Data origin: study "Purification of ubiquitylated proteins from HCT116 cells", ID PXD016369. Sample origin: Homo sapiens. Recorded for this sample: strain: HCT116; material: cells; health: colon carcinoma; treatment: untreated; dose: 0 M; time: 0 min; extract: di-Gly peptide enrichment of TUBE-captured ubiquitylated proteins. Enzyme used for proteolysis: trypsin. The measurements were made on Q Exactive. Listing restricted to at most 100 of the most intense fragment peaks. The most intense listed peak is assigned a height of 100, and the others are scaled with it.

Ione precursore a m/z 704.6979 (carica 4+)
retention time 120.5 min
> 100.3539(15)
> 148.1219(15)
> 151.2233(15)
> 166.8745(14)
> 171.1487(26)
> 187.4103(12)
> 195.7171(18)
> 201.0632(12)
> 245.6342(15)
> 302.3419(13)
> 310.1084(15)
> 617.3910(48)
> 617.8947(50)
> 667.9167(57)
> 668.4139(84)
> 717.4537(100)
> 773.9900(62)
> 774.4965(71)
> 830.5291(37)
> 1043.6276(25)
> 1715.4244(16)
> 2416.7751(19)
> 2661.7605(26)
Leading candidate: VVFLKQLASGLLLVTGPLVLNRVPLR 60%
Observed mass: 2814.762 Da
What each peak is: y11++ 617.3910 | y12++ 667.9167 | y13++ 717.4537 | y14++ 773.9900 | y15++ 830.5291 | b10 1043.6276 | a2 171.1487 | y11++ iso1 617.8947 | y12++ iso1 668.4139 | y14++ iso1 774.4965